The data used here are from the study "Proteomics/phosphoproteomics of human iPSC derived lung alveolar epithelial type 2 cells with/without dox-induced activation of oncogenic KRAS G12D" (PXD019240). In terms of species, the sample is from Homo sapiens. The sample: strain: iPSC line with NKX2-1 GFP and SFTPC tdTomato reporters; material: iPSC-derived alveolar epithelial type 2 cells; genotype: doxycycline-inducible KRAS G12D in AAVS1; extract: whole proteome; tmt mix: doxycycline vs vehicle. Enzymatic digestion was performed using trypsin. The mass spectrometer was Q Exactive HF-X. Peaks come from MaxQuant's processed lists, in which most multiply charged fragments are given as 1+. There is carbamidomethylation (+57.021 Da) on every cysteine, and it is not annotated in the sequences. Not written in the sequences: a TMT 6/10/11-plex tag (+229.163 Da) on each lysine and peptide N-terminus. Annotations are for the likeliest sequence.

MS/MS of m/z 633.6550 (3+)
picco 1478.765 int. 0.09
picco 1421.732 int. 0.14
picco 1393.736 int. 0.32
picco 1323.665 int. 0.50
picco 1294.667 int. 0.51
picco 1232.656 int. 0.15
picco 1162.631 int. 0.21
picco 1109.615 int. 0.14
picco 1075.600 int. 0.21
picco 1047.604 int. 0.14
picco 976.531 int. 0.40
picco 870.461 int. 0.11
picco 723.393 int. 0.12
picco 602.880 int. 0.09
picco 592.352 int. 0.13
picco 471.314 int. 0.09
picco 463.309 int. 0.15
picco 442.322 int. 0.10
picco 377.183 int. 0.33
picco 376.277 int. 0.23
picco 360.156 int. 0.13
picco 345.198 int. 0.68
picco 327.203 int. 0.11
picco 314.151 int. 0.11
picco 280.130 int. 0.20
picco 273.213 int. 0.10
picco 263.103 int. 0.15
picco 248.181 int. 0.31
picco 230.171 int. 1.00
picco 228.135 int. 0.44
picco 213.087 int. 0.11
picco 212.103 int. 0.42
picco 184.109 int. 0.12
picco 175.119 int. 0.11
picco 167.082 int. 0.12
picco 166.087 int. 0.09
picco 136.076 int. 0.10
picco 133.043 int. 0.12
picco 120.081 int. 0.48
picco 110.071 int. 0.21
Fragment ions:
120.081	immonium F
133.043	immonium C(cam)
166.087	y1
230.171	whole tag
263.103	y2-NH3
280.130	y2
345.198	b1
360.156	y3-NH3
377.183	y3
976.531	b5
1047.604	a6
1075.600	b6
1162.631	b7
1393.736	a9
1421.732	b9
Plausible peptides:
- N(deam)GCGKVSCVTPNF	high
Mods: deamidation on N1
Molecular formula: C75[13C]8H133N19[15N]2O25S2
Calculated mass: 1897.9432 Da
Intensity explained: 50%
Protein match: WAP four-disulfide core domain protein 2 (WFDC2, Q14508)
Protein's organism: Homo sapiens
Observed mass: 1897.943 Da